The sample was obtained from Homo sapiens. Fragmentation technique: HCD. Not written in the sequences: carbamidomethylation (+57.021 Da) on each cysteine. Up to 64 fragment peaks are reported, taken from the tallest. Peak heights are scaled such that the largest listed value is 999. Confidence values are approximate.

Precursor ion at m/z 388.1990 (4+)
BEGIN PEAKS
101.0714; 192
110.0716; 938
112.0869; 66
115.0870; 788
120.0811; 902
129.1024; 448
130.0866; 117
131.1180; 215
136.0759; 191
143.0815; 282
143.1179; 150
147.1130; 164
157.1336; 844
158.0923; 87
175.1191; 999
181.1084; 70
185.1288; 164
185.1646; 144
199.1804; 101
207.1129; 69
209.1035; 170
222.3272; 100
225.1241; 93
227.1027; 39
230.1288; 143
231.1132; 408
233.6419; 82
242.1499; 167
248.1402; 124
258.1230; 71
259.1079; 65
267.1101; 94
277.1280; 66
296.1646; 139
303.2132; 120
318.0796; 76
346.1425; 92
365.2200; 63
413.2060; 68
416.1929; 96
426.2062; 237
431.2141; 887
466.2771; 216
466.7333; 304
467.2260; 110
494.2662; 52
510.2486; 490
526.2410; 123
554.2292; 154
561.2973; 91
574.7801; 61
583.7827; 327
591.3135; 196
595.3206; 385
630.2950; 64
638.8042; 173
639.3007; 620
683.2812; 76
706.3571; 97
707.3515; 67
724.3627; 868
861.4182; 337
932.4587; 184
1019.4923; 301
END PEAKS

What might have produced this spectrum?
AAIQFSAHEEYKR, 99%

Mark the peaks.
175.1191 is y1, 303.2132 is y2, 466.2771 is y3, 233.6419 is y3^2, 595.3206 is y4, 724.3627 is y5, 861.4182 is y6, 431.2141 is y6^2, 932.4587 is y7, 466.7333 is y7^2, 1019.4923 is y8, 510.2486 is y8^2, 583.7827 is y9^2, 143.0815 is b2, 158.0923 is y1-NH3, 706.3571 is y5-H2O, 574.7801 is y9-H2O^2, 638.8042 is y10-H2O^2, 639.3007 is y10-NH3^2, 115.0870 is a2, 157.1336 is internal AI-CO, 181.1084 is internal AH-CO, 185.1288 is internal AI, 209.1035 is internal AH, 242.1499 is internal IQ, 267.1101 is internal HE, 101.0714 is imm(Q), 110.0716 is imm(H), 112.0869 is imm(R-NH3), 120.0811 is imm(F), 136.0759 is imm(Y)

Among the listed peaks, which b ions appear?
b2.

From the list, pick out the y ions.
y1, y2, y3, y4, y5, y6, y7, y8 and y9.